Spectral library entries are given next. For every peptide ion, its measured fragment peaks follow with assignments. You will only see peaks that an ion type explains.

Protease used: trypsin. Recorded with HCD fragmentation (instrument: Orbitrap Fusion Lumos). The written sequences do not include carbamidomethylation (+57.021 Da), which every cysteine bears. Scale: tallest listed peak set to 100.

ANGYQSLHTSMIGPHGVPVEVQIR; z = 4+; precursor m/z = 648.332
  169.0594; 7% = b2-NH3+
  175.1176; 4% = y1+
  186.0859; 6% = b2+
  416.2592; 6% = y3+
  420.7476; 7% = y7++
  515.3270; 13% = y4+
  644.3658; 18% = y5+
  743.4363; 4% = y6+
  802.4108; 11% = y22+++
  809.9346; 8% = y15++
  840.4875; 100% = y7+
  860.4577; 19% = y16++
  928.9869; 16% = y17++
  939.5540; 7% = y8+
  985.5242; 5% = y18++
  996.5762; 23% = y9+
  1029.0427; 6% = y19++
  1133.6344; 5% = y10+
  1287.7064; 8% = y12+
Conf.: near certain, 99%

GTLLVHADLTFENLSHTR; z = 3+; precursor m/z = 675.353
  175.1180; 9% = y1+
  209.1023; 13% = internal HA
  237.1335; 13% = internal VH
  254.1488; 60% = b3-H2O+
  272.1593; 14% = b3+
  276.1654; 17% = y2+
  277.1170; 9% = internal FE
  324.1289; 12% = internal HAD
  385.2431; 19% = b4+
  413.2239; 26% = y3+
  500.2556; 100% = y4+
  502.2507; 11% = y8++
  613.3391; 40% = y5+
  621.3693; 14% = b6+
  692.4061; 14% = b7+
  702.3463; 12% = y12++
  710.3558; 10% = y6-NH3+
  727.3813; 88% = y6+
  761.8700; 15% = y13-H2O++
  762.3668; 18% = y13-NH3++
  770.8748; 72% = y13++
  807.4318; 28% = b8+
  820.4088; 22% = y14++
  838.4124; 12% = y7-H2O+
  839.4004; 18% = y7-NH3+
  856.4227; 75% = y7+
  876.9504; 11% = y15++
  920.5150; 35% = b9+
  1003.4878; 34% = y8+
  1003.5587; 27% = b10-H2O+
  1021.5621; 37% = b10+
  1104.5372; 33% = y9+
  1150.6194; 13% = b11-H2O+
  1168.6298; 11% = b11+
  1217.6217; 15% = y10+
  1297.6710; 13% = b12+
  1332.6476; 28% = y11+
  1403.6844; 29% = y12+
  1411.7144; 11% = b13+
Conf.: near certain, 99%